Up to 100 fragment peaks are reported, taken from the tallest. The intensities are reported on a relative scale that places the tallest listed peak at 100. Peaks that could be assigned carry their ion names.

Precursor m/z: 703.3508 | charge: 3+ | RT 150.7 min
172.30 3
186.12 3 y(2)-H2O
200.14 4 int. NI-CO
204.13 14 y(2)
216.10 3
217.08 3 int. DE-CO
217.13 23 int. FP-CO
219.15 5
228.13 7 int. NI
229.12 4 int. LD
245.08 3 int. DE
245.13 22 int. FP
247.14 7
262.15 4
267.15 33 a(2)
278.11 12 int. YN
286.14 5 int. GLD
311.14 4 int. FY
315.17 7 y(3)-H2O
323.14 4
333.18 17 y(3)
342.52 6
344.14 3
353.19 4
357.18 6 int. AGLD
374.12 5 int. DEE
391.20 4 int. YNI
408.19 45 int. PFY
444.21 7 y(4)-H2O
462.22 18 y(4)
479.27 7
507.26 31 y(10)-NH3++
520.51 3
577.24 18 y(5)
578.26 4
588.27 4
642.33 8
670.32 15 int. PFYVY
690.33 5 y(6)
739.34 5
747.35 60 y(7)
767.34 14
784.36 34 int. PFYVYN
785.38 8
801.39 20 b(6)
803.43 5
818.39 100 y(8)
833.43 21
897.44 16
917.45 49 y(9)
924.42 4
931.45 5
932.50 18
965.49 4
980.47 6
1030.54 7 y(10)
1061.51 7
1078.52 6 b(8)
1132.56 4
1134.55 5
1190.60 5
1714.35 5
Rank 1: FFPFYVYNIVAGLDEEGK
Chance of being right: 0.98
Mods: none | Mass error: +0.2 ppm | Matched intensity: 75% | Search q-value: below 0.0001

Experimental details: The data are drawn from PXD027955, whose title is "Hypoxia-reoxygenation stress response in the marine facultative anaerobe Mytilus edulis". This sample is of Mytilus edulis origin. Experimental condition: material: digestive gland mitochondria; extract: phosphoprotein enrichment; treatment: normoxic control. Digest: trypsin. MS/MS acquired on Q Exactive.